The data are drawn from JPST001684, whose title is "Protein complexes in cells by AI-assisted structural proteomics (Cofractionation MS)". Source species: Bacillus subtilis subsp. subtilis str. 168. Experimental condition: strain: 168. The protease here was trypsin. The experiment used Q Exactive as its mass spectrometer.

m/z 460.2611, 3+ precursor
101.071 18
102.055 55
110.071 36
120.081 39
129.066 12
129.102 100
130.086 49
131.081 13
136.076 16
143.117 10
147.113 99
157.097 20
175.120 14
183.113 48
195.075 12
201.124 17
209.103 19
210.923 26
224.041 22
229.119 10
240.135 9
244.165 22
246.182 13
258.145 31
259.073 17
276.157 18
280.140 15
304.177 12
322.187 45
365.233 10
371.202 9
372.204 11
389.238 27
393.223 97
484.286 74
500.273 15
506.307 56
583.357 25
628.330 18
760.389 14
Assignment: LAHAILDQQLEK (prob. 99%)
Elemental formula: C61H103N17O19; Calculated mass: 1377.7616 Da; Bonds covered: 7 of 11; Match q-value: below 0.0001; Organism: Bacillus subtilis
What each peak is:
129.10 → y1-H2O
147.11 → y1
393.22 → b4
506.31 → b5
102.06 → Imm-E
130.09 → y1-NH3
322.19 → b3
110.07 → Imm-H
258.15 → y2-H2O
389.24 → y3
209.10 → int AH
628.33 → y5-NH3
276.16 → y2
101.07 → Imm-Q
201.12 → int LD-CO
500.27 → y4-NH3
280.14 → int AHA
760.39 → y6
304.18 → b3-H2O
229.12 → int LD